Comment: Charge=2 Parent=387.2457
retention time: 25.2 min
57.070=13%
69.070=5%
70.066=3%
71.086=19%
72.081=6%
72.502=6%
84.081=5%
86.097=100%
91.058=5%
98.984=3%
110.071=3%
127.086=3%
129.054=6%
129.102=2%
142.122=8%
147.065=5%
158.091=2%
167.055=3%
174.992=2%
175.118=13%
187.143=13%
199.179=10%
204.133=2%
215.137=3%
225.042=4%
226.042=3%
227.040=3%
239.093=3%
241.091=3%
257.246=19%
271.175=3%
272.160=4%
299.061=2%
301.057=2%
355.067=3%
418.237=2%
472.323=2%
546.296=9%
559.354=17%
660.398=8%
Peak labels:
ion	m/z
Imm-L/I	86.10
y1-NH3+	158.09
y1+	175.12
a2+	187.14
b2+	215.14
y2-NH3+	271.18
internal SAL	272.16
y4+	472.32
y5+	559.35
y6+	660.40
Top hit: ITSALIR (prob. 95%)
Mods: none; Molecular formula: C34H64N10O10; Mass error: -5.0 ppm; Protein match: Putative Tn7-like transposition protein C (NITMOv2_0118, A0A0K2G6J0); Location: 376-382; Organism: Nitrospira moscoviensis

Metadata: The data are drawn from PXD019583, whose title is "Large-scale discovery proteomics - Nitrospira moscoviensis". The biological material was derived from Nitrospira moscoviensis. Experimental condition: run type: fraction series; strain: M-1; genome: NZ_CP011801.1; material: cells; medium: NOB mineral salts medium with nitrite; setting: membrane bioreactor, steady state; extract: soluble protein fraction, high pH reversed-phase fractionated; fraction: high pH fraction 5. Proteolysis was carried out with trypsin. Instrument used: Q Exactive.